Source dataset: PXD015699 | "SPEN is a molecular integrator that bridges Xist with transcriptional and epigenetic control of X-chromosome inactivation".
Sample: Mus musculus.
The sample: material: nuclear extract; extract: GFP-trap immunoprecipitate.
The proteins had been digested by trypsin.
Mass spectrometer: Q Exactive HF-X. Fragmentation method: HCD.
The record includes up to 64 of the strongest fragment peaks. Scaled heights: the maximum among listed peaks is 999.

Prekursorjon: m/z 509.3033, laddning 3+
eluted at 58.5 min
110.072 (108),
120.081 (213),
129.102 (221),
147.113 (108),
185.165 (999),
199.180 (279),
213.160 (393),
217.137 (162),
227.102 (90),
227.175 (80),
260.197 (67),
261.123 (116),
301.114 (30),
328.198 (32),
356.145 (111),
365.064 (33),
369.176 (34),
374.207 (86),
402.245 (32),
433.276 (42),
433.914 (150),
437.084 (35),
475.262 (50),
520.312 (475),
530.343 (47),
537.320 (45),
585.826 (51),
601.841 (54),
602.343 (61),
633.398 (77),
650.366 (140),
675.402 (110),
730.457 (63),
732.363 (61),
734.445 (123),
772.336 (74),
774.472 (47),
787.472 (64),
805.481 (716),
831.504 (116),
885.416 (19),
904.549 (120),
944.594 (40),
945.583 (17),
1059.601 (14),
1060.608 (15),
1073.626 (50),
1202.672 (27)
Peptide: ILPEEITSLKNLR 99%
Modified residues: none
Elemental formula: C68H120N18O21
Source protein: Leucine-rich repeat-containing protein 40 (Lrrc40, Q9CRC8)
Location: 142-154
Protein's organism: Mus musculus
Identified fragments:
402.245  y3
530.343  y4
730.457  y6
831.504  y7
944.594  y8
1073.626  y9
537.320  y9 2+
1202.672  y10
601.841  y10 2+
650.366  y11 2+
433.914  y11 3+
227.175  b2
199.180  a2
602.343  y10 2+ isotope
Probably co-isolated: IVATLPYIK, 2+, precursor 509.32. Ions: y1 147.113, b2 213.160, y2 260.197, y4 520.312, y5 633.398, y6 734.445, y7 805.481, y8 904.549